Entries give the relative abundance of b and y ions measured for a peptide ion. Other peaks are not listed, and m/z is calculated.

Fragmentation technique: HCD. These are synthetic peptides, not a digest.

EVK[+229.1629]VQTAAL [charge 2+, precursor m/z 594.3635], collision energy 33
132.1019;330 y(1),
203.1390;630 y(2),
229.1183;110 b(2),
274.1761;110 y(3),
343.2259;110 b(4)^2,
375.2238;110 y(4),
407.2552;240 b(5)^2,
457.7791;370 b(6)^2,
493.2976;170 b(7)^2,
528.8162;450 b(8)^2,
586.3762;1000 b(3),
685.4446;730 b(4),
813.5032;710 b(5),
914.5508;190 b(6),
959.6087;120 y(7),
985.5880;260 b(7)

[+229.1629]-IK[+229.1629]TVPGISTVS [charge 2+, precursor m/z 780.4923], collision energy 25
205.1183;60 y(2),
306.1660;20 y(3),
343.2543;50 b(1),
393.1980;30 y(4),
499.3441;20 b(5)^2,
527.8549;90 b(6)^2,
584.3969;400 b(7)^2,
627.9129;340 b(8)^2,
660.3563;320 y(7),
678.4368;910 b(9)^2,
700.5121;40 b(2),
727.9709;1000 b(10)^2,
801.5599;60 b(3),
900.6282;390 b(4),
1054.7025;20 b(6),
1167.7865;70 b(7),
1254.8186;30 b(8),
1355.8662;20 b(9)

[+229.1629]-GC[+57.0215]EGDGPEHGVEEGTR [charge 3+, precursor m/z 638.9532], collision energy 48
175.1190;440 y(1),
287.1917;210 b(1),
333.1881;530 y(3),
442.7147;170 y(8)^2,
447.2223;500 b(2),
462.2307;380 y(4),
555.7623;10 y(10)^2,
576.2649;360 b(3),
584.7482;60 b(9)^2,
591.2733;230 y(5),
613.2589;70 b(10)^2,
690.3417;170 y(6),
747.3632;910 y(7),
748.3133;1000 b(5),
805.3348;640 b(6),
884.4221;190 y(8),
902.3876;60 b(7),
1013.4647;80 y(9),
1031.4302;150 b(8),
1110.5175;20 y(10),
1167.5389;30 y(11)

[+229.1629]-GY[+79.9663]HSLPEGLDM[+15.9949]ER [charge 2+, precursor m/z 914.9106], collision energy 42
175.1190;1000 y(1),
287.1917;570 b(1),
304.1616;340 y(2),
451.1969;140 y(3),
530.2213;520 b(2),
547.2495;40 b(7)^2,
575.7602;50 b(8)^2,
667.2803;520 b(3),
754.3123;330 b(4),
867.3964;350 b(5),
962.4247;40 y(8),
1093.4917;60 b(7),
1150.5132;60 b(8),
1263.5972;40 b(9),
1378.6241;40 b(10)

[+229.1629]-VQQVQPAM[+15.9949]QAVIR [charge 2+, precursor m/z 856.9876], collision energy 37
175.1190;590 y(1),
288.2030;90 y(2),
329.2386;860 b(1),
387.2714;60 y(3),
457.2972;650 b(2),
458.3085;210 y(4),
585.3558;830 b(3),
586.3671;350 y(5),
684.4242;590 b(4),
812.4828;1000 b(5),
901.4924;80 y(8),
909.5355;20 b(6),
980.5726;140 b(7),
1029.5510;40 y(9),
1127.6080;20 b(8),
1128.6194;30 y(10),
1256.6780;20 y(11),
1384.7366;20 y(12)

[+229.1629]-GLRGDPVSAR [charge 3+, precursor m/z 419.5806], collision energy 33
175.1190;50 y(1),
265.1583;30 y(5)^2,
278.6920;20 b(3)^2,
333.1881;30 y(3),
364.7163;1000 b(5)^2,
400.2757;20 b(2),
413.2426;10 b(6)^2,
432.2565;20 y(4),
462.7769;20 b(7)^2,
506.2929;30 b(8)^2,
529.3093;330 y(5),
541.8114;20 b(9)^2

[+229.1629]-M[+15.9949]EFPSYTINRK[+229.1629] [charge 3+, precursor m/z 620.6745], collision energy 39
266.6920;60 y(2)^2,
323.7135;80 y(3)^2,
376.2757;640 y(1),
377.2056;90 b(1),
380.2556;210 y(4)^2,
430.7794;70 y(5)^2,
506.2482;190 b(2),
512.3110;180 y(6)^2,
532.3768;30 y(2),
555.8271;60 y(7)^2,
604.3535;1000 y(8)^2,
646.4198;70 y(3),
653.3166;200 b(3),
677.8876;680 y(9)^2,
742.4089;350 y(10)^2,
759.5038;50 y(4),
837.4014;100 b(5),
860.5515;90 y(5),
1000.4647;30 b(6),
1023.6149;40 y(6),
1110.6469;60 y(7),
1207.6996;330 y(8),
1484.7405;70 b(10)

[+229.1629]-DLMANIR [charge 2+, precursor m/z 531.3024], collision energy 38
175.1190;1000 y(1),
288.2030;110 y(2),
345.1971;540 b(1),
402.2459;30 y(3),
458.2812;480 b(2),
473.2831;70 y(4),
589.3217;450 b(3),
604.3235;90 y(5),
660.3588;300 b(4),
717.4076;270 y(6),
774.4017;330 b(5)

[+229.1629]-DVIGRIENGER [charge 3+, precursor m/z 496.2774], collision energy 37
175.1190;1000 y(1),
304.1616;40 y(2),
345.1971;460 b(1),
361.1830;200 y(3),
385.7397;360 b(5)^2,
444.2656;770 b(2),
465.7412;70 y(8)^2,
475.2259;450 y(4),
506.8031;280 b(7)^2,
522.2833;80 y(9)^2,
557.3496;430 b(3),
563.8245;300 b(8)^2,
571.8174;450 y(10)^2,
592.3353;350 b(9)^2,
604.2686;570 y(5),
717.3526;530 y(6),
770.4722;40 b(5)

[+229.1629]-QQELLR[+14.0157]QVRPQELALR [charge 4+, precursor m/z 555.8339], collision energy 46
175.1190;1000 y(1),
288.2030;80 y(2),
358.2288;420 b(1),
359.2401;210 y(3),
413.7427;30 y(7)^2,
472.3242;310 y(4),
486.2874;500 b(2),
491.7932;50 y(8)^2,
506.3111;80 b(6)^2,
540.6563;50 b(11)^3,
541.3275;60 y(9)^2,
570.3403;150 b(7)^2,
583.6705;130 b(12)^3,
601.3668;180 y(5),
605.3568;250 y(10)^2,
615.3300;660 b(3),
619.8746;120 b(8)^2,
621.3652;90 b(13)^3,
621.7023;70 y(15)^3,
690.4152;80 y(11)^2,
728.4140;220 b(4),
729.4254;150 y(6),
746.4515;70 b(10)^2,
826.4781;400 y(7),
841.4981;70 b(5)

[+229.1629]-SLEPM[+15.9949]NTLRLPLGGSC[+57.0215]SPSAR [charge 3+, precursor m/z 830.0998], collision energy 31
175.1190;500 y(1),
317.2022;167 b(1),
559.3289;1000 b(3),
644.3500;333 b(9)^2,
803.4171;500 b(5),
965.4853;500 y(18)^2,
1030.0066;167 y(19)^2,
1088.5153;833 y(11),
1201.5994;333 y(12)

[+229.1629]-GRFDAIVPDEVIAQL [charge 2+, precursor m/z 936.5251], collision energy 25
260.1605;190 y(2),
331.1976;140 y(3),
443.2928;10 b(2),
444.2816;70 y(4),
494.7925;70 b(7)^2,
600.8323;350 b(9)^2,
665.3536;310 b(10)^2,
672.3926;30 y(6),
705.3881;210 b(4),
714.8879;780 b(11)^2,
771.4299;1000 b(12)^2,
776.4252;30 b(5),
806.9484;910 b(13)^2,
870.9777;990 b(14)^2,
884.4724;270 y(8),
889.5093;120 b(6),
983.5408;50 y(9),
988.5778;510 b(7),
1167.6620;20 y(11),
1200.6575;80 b(9),
1329.7001;40 b(10),
1428.7684;90 b(11),
1429.7573;40 y(13),
1541.8525;100 b(12),
1612.8896;90 b(13)

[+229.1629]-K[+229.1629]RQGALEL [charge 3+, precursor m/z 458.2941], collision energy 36
132.1019;596 y(1),
261.1445;43 y(2),
436.2975;21 b(3)^2,
464.8083;106 b(4)^2,
500.3268;724 b(5)^2,
556.8688;766 b(6)^2,
621.3901;1000 b(7)^2

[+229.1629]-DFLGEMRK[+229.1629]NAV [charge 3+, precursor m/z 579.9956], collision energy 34
345.1971;250 b(1),
474.2865;1000 y(6)^2,
492.2656;167 b(2),
605.3496;83 b(3),
662.3711;167 b(4),
697.3948;167 y(10)^2,
791.4137;833 b(5)